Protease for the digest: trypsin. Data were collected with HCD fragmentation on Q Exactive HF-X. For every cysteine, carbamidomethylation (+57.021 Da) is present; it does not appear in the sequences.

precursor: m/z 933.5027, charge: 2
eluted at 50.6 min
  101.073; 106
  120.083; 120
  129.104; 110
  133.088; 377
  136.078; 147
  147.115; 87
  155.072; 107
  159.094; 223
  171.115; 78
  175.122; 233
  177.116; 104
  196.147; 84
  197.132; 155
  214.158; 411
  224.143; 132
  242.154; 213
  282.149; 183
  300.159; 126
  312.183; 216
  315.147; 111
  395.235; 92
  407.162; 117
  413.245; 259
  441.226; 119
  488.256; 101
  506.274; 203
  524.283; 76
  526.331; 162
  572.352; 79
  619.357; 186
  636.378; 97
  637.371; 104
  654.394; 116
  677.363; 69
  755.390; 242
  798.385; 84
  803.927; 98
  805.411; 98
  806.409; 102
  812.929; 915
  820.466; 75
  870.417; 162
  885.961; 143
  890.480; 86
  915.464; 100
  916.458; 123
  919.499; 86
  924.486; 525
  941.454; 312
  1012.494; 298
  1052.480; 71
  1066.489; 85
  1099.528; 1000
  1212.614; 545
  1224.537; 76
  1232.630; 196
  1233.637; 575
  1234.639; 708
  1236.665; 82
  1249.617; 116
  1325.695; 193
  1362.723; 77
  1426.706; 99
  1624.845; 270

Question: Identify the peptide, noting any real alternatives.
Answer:
#1 QLPTTLISAADNTVEHR (very high, 99%)

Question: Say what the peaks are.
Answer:
y1 +R: 175.122
y2 +H: 312.183
y3 +E: 441.226
y6 +NTV: 755.390
y7 +D: 870.417
y8 +A: 941.454
y9 +A: 1012.494
y10 +S: 1099.528
y11 +I: 1212.614
y12 +L: 1325.695
y15 +PTT: 1624.845
y15^2: 812.929
b2 +QL: 242.154
b6: 654.394
y15-H2O^2: 803.927
b2-H2O: 224.143
b5-NH3: 524.283
b6-H2O: 636.378
b6-NH3: 637.371
a1: 101.073
a2: 214.158
prec-H2O^2: 924.486
int. PTT-H2O: 282.149
int. PTT: 300.159
int. LPTT: 413.245
int. PTTLI: 526.331

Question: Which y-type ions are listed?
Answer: y1, y2, y3, y6, y7, y8, y9, y10, y11, y12 and y15.